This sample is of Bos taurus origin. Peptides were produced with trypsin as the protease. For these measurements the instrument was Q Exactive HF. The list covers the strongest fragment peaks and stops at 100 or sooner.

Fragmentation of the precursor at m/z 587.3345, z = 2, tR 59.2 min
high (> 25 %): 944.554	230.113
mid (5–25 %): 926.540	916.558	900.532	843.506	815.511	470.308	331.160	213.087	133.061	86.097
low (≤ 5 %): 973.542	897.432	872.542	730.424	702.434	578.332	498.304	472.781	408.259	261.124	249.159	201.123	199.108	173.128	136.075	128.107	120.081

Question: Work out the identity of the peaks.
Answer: 133.061 y1 +N | 230.113 y2 +P | 331.160 y3 +T | 973.542 y8 | 201.123 b2 +VT | 470.308 b4 +LR | 730.424 b6 +PY | 843.506 b7 +L | 944.554 b8 +T | 472.781 b8^2 | 213.087 y2-17 | 926.540 b8-18 | 173.128 a2 | 815.511 a7 | 916.558 a8 | 578.332 precursor-18^2 | 199.108 int TP | 261.124 int PY | 86.097 imm L/I | 136.075 imm Y

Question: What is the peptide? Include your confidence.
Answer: VTLRPYLTPN - very high

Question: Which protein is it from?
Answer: Aminopeptidase N (ANPEP, P79098), residues 84 to 93.

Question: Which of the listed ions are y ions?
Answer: y1, y2, y3 and y8.

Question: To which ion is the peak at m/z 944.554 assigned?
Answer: m/z 944.554: b8, the first 8 residues (VTLRPYLT), charge 1+.